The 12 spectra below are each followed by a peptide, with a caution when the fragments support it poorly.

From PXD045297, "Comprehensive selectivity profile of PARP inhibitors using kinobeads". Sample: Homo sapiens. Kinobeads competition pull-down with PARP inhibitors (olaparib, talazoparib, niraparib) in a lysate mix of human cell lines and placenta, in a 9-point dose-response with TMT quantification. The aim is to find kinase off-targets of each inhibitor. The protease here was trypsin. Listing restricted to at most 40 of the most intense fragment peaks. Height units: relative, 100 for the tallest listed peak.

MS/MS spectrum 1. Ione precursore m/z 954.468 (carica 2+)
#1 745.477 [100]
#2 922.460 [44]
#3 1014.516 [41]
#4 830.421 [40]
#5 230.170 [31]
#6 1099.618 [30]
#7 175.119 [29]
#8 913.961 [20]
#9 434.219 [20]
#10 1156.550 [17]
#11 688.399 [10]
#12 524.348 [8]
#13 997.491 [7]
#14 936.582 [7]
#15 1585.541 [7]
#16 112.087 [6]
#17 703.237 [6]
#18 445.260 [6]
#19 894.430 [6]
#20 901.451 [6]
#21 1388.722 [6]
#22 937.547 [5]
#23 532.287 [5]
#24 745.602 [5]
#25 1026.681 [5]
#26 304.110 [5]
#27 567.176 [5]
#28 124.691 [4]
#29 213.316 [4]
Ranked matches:
#1 [TMT6plex]-SQSRPNDIM[Oxidation]AEVC[Carbamidomethyl]R (likely)
Observed mass: 1906.921 Da
Labelled peaks:
* 175.12 = y1
* 434.22 = y3
* 894.43 = y7
* 445.26 = b2
* 532.29 = b3
* 688.40 = b4
* 1014.52 = b7
* 830.42 = y7-64
* 1156.55 = y10-64
* 997.49 = b7-17
* 112.09 = R-17 immonium
* 230.17 = whole tag

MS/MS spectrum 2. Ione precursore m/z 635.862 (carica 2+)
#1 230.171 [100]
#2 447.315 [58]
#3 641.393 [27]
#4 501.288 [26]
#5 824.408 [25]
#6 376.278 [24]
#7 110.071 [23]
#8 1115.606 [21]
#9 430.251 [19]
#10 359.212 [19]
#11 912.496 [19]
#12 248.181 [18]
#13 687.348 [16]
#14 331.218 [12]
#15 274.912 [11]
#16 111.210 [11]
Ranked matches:
#1 [TMT6plex]-EAAEGHAK[TMT6plex] (confident)
Bond coverage: 7 of 7
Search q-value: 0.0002
Observed mass: 1269.709 Da
Labelled peaks:
* 376.28 = y1
* 447.32 = y2
* 641.39 = y4
* 359.21 = b1
* 430.25 = b2
* 501.29 = b3
* 687.35 = b5
* 824.41 = b6
* 331.22 = a1
* 110.07 = H immonium
* 230.17 = whole tag

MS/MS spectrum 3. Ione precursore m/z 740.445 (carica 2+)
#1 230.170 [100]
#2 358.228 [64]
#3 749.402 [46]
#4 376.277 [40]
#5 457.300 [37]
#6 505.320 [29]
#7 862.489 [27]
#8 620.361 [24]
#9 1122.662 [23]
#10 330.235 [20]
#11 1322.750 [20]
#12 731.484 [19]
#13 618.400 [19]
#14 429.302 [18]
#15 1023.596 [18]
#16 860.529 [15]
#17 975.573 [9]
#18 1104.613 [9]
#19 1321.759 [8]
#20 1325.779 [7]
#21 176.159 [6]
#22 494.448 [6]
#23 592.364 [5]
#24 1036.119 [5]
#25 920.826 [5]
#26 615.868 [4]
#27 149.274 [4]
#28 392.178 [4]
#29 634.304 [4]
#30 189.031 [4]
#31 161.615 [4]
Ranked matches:
#1 [TMT6plex]-QVYELLEK[TMT6plex] (confident)
Bond coverage: 7 of 7
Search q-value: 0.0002
Observed mass: 1478.875 Da
Labelled peaks:
* 376.28 = y1
* 505.32 = y2
* 618.40 = y3
* 731.48 = y4
* 860.53 = y5
* 1023.60 = y6
* 1122.66 = y7
* 358.23 = b1
* 457.30 = b2
* 620.36 = b3
* 749.40 = b4
* 862.49 = b5
* 975.57 = b6
* 1104.61 = b7
* 330.24 = a1
* 429.30 = a2
* 592.36 = a3
* 230.17 = whole tag

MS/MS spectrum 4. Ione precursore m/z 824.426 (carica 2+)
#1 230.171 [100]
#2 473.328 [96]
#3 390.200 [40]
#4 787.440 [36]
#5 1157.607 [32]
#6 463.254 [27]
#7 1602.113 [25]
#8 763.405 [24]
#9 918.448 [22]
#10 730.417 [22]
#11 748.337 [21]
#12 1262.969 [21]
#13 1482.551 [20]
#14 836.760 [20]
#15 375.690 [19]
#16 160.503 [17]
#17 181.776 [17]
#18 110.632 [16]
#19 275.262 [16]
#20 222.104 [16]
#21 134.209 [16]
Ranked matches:
#1 [TMT6plex]-C[Carbamidomethyl]TPC[Carbamidomethyl]LGPC[Carbamidomethyl]PK[TMT6plex] (confident)
Bond coverage: 6 of 9
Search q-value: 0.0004
Observed mass: 1646.837 Da
Labelled peaks:
* 473.33 = y2
* 730.42 = y4
* 787.44 = y5
* 1157.61 = y8
* 390.20 = b1
* 748.34 = b4
* 918.45 = b6
* 463.25 = a2
* 230.17 = whole tag

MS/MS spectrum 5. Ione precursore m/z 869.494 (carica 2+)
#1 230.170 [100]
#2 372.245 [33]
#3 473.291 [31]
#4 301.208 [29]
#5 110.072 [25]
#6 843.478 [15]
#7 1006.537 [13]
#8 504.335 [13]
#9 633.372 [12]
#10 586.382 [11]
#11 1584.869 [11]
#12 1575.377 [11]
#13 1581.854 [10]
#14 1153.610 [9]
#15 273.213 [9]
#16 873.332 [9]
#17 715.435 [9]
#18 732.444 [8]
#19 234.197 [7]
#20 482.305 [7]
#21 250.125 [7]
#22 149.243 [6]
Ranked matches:
#1 [TMT6plex]-AATLQEYVEQK[TMT6plex] (confident)
Bond coverage: 8 of 10
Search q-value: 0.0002
Observed mass: 1736.973 Da
Labelled peaks:
* 504.34 = y2
* 633.37 = y3
* 732.44 = y4
* 301.21 = b1
* 372.25 = b2
* 473.29 = b3
* 586.38 = b4
* 843.48 = b6
* 1006.54 = b7
* 273.21 = a1
* 230.17 = whole tag

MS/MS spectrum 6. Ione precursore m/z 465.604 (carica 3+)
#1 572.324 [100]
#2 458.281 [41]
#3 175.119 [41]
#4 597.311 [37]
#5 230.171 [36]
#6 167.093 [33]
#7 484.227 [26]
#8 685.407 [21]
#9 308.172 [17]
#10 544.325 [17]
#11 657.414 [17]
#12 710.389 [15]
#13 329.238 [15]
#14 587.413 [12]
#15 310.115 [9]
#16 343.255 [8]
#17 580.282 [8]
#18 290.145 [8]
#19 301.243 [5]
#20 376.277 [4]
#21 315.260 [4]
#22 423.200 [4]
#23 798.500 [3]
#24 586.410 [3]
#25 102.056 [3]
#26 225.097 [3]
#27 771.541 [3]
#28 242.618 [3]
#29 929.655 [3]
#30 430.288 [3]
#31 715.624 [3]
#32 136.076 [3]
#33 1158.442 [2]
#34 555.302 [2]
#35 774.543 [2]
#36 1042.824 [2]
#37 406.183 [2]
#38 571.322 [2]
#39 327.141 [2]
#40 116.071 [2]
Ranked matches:
#1 [TMT6plex]-VENILLH[Carbamidomethyl]DR (likely)
Observed mass: 1393.790 Da
Labelled peaks:
* 175.12 = y1
* 290.15 = y2
* 484.23 = y3
* 242.62 = y3^2
* 597.31 = y4
* 710.39 = y5
* 329.24 = b1
* 458.28 = b2
* 572.32 = b3
* 685.41 = b4
* 798.50 = b5
* 580.28 = y4-17
* 555.30 = b3-17
* 301.24 = a1
* 430.29 = a2
* 544.33 = a3
* 657.41 = a4
* 308.17 = internal LH[Carbamidomethyl]
* 310.12 = internal H[Carbamidomethyl]D
* 423.20 = internal LH[Carbamidomethyl]D
* 102.06 = E immonium
* 230.17 = whole tag

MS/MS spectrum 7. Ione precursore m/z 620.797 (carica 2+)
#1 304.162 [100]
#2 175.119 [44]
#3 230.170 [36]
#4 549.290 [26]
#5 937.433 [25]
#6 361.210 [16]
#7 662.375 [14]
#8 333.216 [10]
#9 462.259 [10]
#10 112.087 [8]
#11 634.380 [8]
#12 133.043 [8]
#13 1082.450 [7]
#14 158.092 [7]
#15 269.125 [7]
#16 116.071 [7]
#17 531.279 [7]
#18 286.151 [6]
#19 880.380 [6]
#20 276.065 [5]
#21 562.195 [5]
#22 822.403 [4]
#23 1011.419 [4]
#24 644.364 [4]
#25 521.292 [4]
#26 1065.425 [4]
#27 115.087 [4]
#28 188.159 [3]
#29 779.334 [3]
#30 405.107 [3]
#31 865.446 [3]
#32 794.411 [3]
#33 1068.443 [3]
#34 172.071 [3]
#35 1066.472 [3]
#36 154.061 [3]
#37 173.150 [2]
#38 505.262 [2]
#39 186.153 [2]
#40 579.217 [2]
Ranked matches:
#1 [TMT6plex]-MTSIC[Carbamidomethyl]DER (confident)
Bond coverage: 7 of 7
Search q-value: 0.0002
Observed mass: 1239.579 Da
Labelled peaks:
* 175.12 = y1
* 304.16 = y2
* 579.22 = y4
* 779.33 = y6
* 880.38 = y7
* 361.21 = b1
* 462.26 = b2
* 549.29 = b3
* 662.38 = b4
* 822.40 = b5
* 937.43 = b6
* 1066.47 = b7
* 158.09 = y1-17
* 286.15 = y2-18
* 562.20 = y4-17
* 531.28 = b3-18
* 644.36 = b4-18
* 333.22 = a1
* 521.29 = a3
* 634.38 = a4
* 794.41 = a5
* 276.07 = internal C[Carbamidomethyl]D
* 405.11 = internal C[Carbamidomethyl]DE
* 112.09 = R-17 immonium
* 133.04 = C(cam) immonium
* 230.17 = whole tag

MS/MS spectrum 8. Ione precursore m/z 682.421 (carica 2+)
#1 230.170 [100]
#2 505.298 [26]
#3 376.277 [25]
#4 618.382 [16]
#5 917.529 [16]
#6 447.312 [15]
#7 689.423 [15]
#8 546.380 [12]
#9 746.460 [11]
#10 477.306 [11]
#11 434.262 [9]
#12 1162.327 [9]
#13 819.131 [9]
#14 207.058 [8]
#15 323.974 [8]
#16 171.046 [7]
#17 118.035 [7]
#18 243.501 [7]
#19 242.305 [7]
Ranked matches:
#1 [TMT6plex]-FGALAEVAK[TMT6plex] (confident)
Bond coverage: 7 of 8
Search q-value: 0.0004
Observed mass: 1362.827 Da
Labelled peaks:
* 376.28 = y1
* 447.31 = y2
* 546.38 = y3
* 746.46 = y5
* 434.26 = b2
* 505.30 = b3
* 618.38 = b4
* 689.42 = b5
* 917.53 = b7
* 477.31 = a3
* 230.17 = whole tag

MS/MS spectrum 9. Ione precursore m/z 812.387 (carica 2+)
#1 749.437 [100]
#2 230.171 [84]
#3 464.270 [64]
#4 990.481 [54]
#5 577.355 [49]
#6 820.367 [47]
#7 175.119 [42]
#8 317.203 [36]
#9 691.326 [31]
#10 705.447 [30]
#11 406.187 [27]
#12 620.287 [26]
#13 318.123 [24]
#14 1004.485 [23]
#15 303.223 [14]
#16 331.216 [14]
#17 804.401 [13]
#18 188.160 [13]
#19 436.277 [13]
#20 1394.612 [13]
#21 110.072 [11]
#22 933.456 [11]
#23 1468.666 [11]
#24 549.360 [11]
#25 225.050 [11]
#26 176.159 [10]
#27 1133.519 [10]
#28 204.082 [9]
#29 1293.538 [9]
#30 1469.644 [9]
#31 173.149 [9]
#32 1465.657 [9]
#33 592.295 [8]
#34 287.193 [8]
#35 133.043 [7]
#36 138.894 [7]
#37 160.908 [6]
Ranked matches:
#1 [TMT6plex]-TC[Carbamidomethyl]EAELGVEAC[Carbamidomethyl]R (confident)
Bond coverage: 9 of 11
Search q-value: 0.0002
Observed mass: 1622.759 Da
Labelled peaks:
* 175.12 = y1
* 406.19 = y3
* 804.40 = y7
* 1004.49 = y9
* 1133.52 = y10
* 1293.54 = y11
* 331.22 = b1
* 620.29 = b3
* 691.33 = b4
* 820.37 = b5
* 933.46 = b6
* 990.48 = b7
* 318.12 = y2-17
* 303.22 = a1
* 592.30 = a3
* 133.04 = C(cam) immonium
* 230.17 = whole tag

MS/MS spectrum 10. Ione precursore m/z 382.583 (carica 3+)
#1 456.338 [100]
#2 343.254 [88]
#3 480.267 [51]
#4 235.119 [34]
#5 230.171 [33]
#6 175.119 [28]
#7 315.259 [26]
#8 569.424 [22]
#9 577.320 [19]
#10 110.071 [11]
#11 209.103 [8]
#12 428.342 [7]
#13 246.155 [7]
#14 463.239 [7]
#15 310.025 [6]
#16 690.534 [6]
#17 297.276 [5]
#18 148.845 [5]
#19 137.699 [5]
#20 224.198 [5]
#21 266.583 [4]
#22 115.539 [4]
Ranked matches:
#1 [TMT6plex]-ILIPPHAR (confident)
Bond coverage: 6 of 7
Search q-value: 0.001
Observed mass: 1144.727 Da
Labelled peaks:
* 175.12 = y1
* 246.16 = y2
* 480.27 = y4
* 577.32 = y5
* 343.25 = b1
* 456.34 = b2
* 569.42 = b3
* 463.24 = y4-17
* 315.26 = a1
* 428.34 = a2
* 209.10 = internal HA
* 235.12 = internal PH
* 110.07 = H immonium
* 230.17 = whole tag

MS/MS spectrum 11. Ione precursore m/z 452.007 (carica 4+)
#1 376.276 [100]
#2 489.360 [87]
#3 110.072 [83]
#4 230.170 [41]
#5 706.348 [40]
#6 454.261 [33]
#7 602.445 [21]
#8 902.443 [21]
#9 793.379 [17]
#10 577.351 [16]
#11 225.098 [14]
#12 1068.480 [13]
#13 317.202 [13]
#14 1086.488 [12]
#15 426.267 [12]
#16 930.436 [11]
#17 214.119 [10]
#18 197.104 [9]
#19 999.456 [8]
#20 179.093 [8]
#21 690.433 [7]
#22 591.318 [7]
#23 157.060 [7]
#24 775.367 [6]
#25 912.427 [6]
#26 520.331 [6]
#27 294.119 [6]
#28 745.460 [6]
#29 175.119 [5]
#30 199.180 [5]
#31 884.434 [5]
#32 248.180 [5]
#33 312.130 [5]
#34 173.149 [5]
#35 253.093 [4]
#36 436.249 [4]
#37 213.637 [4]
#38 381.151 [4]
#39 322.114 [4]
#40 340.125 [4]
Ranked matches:
#1 [TMT6plex]-SHHDSHSSVILK[TMT6plex] (confident)
Bond coverage: 9 of 11
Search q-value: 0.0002
Observed mass: 1803.999 Da
Labelled peaks:
* 376.28 = y1
* 489.36 = y2
* 602.45 = y3
* 317.20 = b1
* 454.26 = b2
* 591.32 = b3
* 706.35 = b4
* 793.38 = b5
* 930.44 = b6
* 436.25 = b2-18
* 775.37 = b5-18
* 912.43 = b6-18
* 999.46 = b7-18
* 1086.49 = b8-18
* 426.27 = a2
* 902.44 = a6
* 197.10 = internal SH-28
* 225.10 = internal SH
* 253.09 = internal HD
* 294.12 = internal SHS-18
* 312.13 = internal SHS
* 322.11 = internal HDS-18
* 340.13 = internal HDS
* 110.07 = H immonium
* 230.17 = whole tag

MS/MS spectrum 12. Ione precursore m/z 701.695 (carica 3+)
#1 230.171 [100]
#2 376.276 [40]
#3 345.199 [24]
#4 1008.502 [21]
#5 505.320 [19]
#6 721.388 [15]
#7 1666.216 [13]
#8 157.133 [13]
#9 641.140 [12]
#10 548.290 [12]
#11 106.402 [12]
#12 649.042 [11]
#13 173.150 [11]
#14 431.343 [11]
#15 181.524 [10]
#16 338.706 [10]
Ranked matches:
#1 [TMT6plex]-DYK[TMT6plex]DDEGTSEEK[TMT6plex] (probable)
Bond coverage: 5 of 11
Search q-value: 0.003
Observed mass: 2102.063 Da
Labelled peaks:
* 376.28 = y1
* 505.32 = y2
* 721.39 = y4
* 1008.50 = y7
* 345.20 = b1
* 548.29 = b5^2
* 230.17 = whole tag